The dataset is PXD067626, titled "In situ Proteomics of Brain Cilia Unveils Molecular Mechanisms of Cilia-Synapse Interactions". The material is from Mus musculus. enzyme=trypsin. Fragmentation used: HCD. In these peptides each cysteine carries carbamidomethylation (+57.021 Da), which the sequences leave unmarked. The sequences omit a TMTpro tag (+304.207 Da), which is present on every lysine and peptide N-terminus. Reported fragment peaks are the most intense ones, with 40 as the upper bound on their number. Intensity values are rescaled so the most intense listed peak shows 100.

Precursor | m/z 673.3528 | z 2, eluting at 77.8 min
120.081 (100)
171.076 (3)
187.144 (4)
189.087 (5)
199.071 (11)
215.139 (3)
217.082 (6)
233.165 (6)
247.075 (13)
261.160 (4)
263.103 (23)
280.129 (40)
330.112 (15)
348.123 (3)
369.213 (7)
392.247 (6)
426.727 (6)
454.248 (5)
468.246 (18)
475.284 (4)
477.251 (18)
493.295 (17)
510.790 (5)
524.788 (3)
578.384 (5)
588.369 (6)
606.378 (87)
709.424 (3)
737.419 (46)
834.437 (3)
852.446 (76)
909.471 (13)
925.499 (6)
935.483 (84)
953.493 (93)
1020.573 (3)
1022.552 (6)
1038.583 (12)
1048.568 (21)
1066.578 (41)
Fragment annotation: [(280.129, "y2"), (392.247, "b1"), (493.295, "b2"), (606.378, "b3"), (737.419, "b4"), (852.446, "b5"), (953.493, "b6"), (1066.578, "b7"), (263.103, "y2-NH3"), (475.284, "b2-H2O"), (588.369, "b3-H2O"), (834.437, "b5-H2O"), (935.483, "b6-H2O"), (1048.568, "b7-H2O"), (578.384, "a3"), (709.424, "a4"), (925.499, "a6"), (1038.583, "a7"), (187.144, "internal-TL-CO"), (189.087, "internal-DT-CO"), (199.071, "internal-DT-H2O"), (215.139, "internal-TL"), (217.082, "internal-DT"), (233.165, "internal-LF-CO"), (247.075, "internal-MD"), (261.160, "internal-LF"), (330.112, "internal-MDT-H2O"), (348.123, "internal-MDT"), (120.081, "imm. F")]
Candidates: {"STLMDTLFN": "99%"}
Modifications: only the fixed ones
Molecular formula: C53[13C]7H97N11[15N]2O19S
Backbone bonds with an ion: 7 of 8
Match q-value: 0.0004
Measured neutral mass: 1344.691 Da
Specificity: one end was not made by the enzyme
Order taken from the database: F8-N9